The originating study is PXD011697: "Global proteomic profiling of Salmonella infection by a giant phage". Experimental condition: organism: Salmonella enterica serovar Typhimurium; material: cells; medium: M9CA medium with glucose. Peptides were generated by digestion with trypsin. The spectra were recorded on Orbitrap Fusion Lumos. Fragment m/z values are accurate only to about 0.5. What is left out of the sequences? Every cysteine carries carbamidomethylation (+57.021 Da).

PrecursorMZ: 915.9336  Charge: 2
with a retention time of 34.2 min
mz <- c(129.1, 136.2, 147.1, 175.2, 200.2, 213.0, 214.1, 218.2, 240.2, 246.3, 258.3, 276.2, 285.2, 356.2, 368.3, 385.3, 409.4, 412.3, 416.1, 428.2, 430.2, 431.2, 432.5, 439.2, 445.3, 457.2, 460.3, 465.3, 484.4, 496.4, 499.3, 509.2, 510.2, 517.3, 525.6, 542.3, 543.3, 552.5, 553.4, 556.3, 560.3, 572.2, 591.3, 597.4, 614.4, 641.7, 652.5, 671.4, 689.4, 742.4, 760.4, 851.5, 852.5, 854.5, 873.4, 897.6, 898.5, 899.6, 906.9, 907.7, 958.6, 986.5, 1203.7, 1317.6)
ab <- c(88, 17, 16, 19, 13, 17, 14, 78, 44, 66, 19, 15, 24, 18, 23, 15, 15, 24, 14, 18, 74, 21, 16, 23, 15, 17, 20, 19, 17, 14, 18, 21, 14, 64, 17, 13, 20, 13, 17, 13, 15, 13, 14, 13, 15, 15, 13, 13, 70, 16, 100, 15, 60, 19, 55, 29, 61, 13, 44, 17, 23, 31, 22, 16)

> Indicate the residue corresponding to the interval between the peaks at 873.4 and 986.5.
Observed difference: 113.1. Matching residue: leucine or isoleucine (L/I). Residue mass: 113.1.

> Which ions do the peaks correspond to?
129.1 [y1-H2O]; 147.1 [y1]; 200.2 [y2-H2O]; 218.2 [y2]; 240.2 [b2-H2O]; 258.3 [b2]; 368.3 [b4-H2O]; 412.3 [y4-H2O]; 430.2 [y4]; 431.2 [y4 M+1]; 496.4 [b5-H2O]; 499.3 [y5-H2O]; 517.3 [y5]; 614.4 [y6-H2O]; 671.4 [y7-H2O]; 689.4 [y7]; 742.4 [y8-H2O]; 760.4 [y8]; 851.5 [y17++]; 873.4 [y9]; 906.9 [precursor-H2O++]; 958.6 [b9]; 986.5 [y10]; 1203.7 [y12]; 1317.6 [y13]

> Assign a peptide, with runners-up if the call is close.
1. EKGAQNGCIIAGDSPDAK | 99%

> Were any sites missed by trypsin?
1, C-terminal to K2.

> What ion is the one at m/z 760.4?
Ion y8 is the peak at m/z 760.4: the last 8 residues (AGDSPDAK), charge 1+.